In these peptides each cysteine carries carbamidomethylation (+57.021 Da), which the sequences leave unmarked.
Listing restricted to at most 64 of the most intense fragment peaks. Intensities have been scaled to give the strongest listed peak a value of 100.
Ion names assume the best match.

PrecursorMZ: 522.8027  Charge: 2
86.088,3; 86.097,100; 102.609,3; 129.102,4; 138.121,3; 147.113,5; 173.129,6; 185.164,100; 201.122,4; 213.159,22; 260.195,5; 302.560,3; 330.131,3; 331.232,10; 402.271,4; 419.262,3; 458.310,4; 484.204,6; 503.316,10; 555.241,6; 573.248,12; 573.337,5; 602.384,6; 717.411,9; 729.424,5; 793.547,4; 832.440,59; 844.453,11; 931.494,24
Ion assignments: 86.097 (imm. L/I), 129.102 (y1-H2O), 147.113 (y1), 173.129 (int VT-CO), 185.164 (a2), 201.122 (int VT), 213.159 (b2), 260.195 (y2), 331.232 (y3), 402.271 (y4), 503.316 (y5), 602.384 (y6), 717.411 (y7), 832.440 (y8)
Match: LVDDVTAAIK
Estimated probability: 0.99
Mods: none
Molecular formula: C46H81N11O16
Error: +4.4 ppm
Intensity explained: 78%
Bonds covered: 8 of 9
Neutral mass: 1043.591 Da
Residues the ladder does not order: L1-V2

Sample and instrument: The sample originates from Microbacterium sp. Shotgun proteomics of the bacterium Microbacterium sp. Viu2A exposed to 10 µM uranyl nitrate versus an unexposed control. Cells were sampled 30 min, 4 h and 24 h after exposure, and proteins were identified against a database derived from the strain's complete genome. Sample conditions: strain: Viu2A. The proteins underwent trypsin digestion. The peptides were measured on Q Exactive HF.